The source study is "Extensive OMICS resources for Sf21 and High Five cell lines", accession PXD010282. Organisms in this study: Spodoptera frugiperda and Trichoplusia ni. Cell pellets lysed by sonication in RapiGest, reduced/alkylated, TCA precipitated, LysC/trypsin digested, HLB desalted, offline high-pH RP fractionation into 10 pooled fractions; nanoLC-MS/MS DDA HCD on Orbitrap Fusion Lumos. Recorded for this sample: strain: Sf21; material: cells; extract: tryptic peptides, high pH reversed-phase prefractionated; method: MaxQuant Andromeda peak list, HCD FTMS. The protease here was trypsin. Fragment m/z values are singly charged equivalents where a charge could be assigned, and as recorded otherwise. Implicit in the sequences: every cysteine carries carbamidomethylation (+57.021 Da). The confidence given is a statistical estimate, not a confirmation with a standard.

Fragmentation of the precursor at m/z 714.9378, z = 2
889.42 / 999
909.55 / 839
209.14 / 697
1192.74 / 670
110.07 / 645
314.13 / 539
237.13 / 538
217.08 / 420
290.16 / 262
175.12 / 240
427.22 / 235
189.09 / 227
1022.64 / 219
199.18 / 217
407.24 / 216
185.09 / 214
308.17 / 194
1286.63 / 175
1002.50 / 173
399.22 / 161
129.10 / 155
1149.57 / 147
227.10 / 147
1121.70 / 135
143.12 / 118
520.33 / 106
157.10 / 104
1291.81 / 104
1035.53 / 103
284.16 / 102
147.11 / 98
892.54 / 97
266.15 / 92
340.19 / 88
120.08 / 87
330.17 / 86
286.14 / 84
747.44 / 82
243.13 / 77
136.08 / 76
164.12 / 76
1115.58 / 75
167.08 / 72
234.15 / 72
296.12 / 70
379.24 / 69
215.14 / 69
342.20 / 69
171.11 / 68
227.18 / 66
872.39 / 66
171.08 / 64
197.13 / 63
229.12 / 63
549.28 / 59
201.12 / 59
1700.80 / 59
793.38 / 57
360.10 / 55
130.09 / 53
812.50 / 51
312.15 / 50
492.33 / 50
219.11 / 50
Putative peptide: HVAVLPPLLVSQR, probability 0.99
Mods: none
Mass error: -0.2 ppm
Backbone bonds with an ion: 7 of 12
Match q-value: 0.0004
Neutral mass: 1427.861 Da
Order taken from the database: P7-Q12
Labelled peaks:
110.07 → H immonium
143.12 → internal VA-28
171.11 → internal VA
175.12 → y1
199.18 → internal LL-28
209.14 → a2
227.18 → internal LL
237.13 → b2
290.16 → b3-18
308.17 → b3
379.24 → a4
407.24 → b4
492.33 → a5
520.33 → b5
812.50 → y7
909.55 → y8
1022.64 → y9
1121.70 → y10
1192.74 → y11
1291.81 → y12